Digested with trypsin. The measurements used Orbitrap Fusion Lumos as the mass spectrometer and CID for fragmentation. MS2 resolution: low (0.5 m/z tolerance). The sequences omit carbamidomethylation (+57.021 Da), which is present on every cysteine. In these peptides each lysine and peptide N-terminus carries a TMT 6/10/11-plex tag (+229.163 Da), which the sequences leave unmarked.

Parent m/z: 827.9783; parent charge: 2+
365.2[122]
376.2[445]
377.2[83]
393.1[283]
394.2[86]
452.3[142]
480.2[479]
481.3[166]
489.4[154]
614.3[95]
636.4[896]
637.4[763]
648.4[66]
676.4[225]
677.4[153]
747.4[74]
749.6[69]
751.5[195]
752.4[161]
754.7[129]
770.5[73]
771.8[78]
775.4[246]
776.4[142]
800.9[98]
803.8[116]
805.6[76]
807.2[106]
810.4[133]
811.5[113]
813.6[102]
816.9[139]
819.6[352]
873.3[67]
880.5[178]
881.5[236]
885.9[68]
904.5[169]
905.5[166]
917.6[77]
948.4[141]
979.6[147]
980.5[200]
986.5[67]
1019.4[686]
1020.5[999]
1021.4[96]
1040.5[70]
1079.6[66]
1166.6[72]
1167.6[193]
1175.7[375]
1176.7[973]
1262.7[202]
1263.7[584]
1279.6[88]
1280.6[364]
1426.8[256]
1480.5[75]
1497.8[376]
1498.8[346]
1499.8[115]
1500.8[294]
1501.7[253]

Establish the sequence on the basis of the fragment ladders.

Precursor (2+) at m/z 827.9783: neutral mass 1653.942 Da.

y ladder, read from the C-terminal end, beginning with water plus a proton (19.018):
y1 376.2: +357.2 = K(+229.16)
y2 489.4: +113.2 = L/I
y3 636.4: +147.0 = F
y4 751.5: +115.1 = D
y5 880.5: +129.0 = E
y6 979.6: +99.1 = V
y8 1175.7: +196.1 = perhaps P + V (order unknown)
y9 1262.7: +87.0 = S
Subtracting the last y ion from MH+: 392.2 = Y with the terminal +229.16

The b ladder begins at 1.007 (a proton) and is read from the N-terminus:
b1 393.1: +392.1 = Y with the terminal +229.16
b2 480.2: +87.1 = S
b4 676.4: +196.2 = perhaps P + V (order unknown)
b5 775.4: +99.0 = V
b6 904.5: +129.1 = E
b7 1019.4: +114.9 = D
b8 1166.6: +147.2 = F
b9 1279.6: +113.0 = L/I
Last b ion to MH+ minus water: 357.3 = K(+229.16)

These singly charged ions give only part of the sequence: YS{196.2}VEDFLK. I and L are not distinguished.

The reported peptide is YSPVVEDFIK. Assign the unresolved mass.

PV accounts for the 196.2 gap (calc. 196.121).
Calculated mass 1653.938 Da; observed 1653.942 Da.

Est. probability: 99%
What each peak is:
636.4	y(3)+
1019.4	b(7)+
480.2	b(2)+
376.2	y(1)+
1175.7	y(8)+
393.1	b(1)+
775.4	b(5)+
676.4	b(4)+
1262.7	y(9)+
751.5	y(4)+
880.5	y(5)+
904.5	b(6)+
481.3	b(2)+ 13C
489.4	y(2)+
979.6	y(6)+
452.3	a(2)+
776.4	b(5)+ 13C
365.2	a(1)+
1279.6	b(9)+
394.2	b(1)+ 13C
377.2	y(1)+ 13C
747.4	a(5)+
1166.6	b(8)+
648.4	a(4)+